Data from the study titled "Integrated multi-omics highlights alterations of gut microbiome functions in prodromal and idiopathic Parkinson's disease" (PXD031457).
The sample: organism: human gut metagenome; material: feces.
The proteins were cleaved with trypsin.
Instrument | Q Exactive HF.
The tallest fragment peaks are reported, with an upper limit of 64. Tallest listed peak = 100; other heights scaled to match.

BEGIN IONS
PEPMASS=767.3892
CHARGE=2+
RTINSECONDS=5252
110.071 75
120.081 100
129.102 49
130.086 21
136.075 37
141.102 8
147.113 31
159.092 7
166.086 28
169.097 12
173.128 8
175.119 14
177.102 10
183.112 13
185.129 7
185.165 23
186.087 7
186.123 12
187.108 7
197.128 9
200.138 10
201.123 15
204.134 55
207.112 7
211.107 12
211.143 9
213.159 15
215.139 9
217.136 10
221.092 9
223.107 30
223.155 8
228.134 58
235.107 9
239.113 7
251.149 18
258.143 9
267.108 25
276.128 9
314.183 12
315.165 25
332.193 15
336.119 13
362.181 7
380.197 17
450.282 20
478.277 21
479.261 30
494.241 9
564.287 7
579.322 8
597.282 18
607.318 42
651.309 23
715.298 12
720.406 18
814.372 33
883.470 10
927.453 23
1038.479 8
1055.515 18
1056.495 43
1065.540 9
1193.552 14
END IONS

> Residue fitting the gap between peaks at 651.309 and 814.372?
Taking the difference yields 163.063, in agreement with tyrosine (Y), residue mass 163.063.

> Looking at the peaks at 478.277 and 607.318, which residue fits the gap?
With a residue mass of 129.043, glutamate (E) matches the gap of 129.041.

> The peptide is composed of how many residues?
Peptide length = 13 residues.

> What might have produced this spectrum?
LNLHEIYGDFQGK (99%)

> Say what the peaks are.
imm H 110.07, imm F 120.08, y1-H2O 129.10, y1-NH3 130.09, imm Y 136.08, y1 147.11, internal QG 186.09, y2-H2O 186.12, y2-NH3 187.11, a2 200.14, y2 204.13, b2-NH3 211.11, internal YG 221.09, internal LH-CO 223.16, b2 228.13, internal HE-CO 239.11, internal LH 251.15, internal HE 267.11, y3-H2O 314.18, y3-NH3 315.17, y3 332.19, internal YGD 336.12, a4 450.28, b4 478.28, y4 479.26, a5 579.32, y10(2+) 597.28, b5 607.32, y6 651.31, b6 720.41, y7 814.37, b7 883.47, y8 927.45, b9-NH3 1038.48, b9 1055.52, y9 1056.50, y10 1193.55

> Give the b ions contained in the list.
b2, b4, b5, b6, b7 and b9.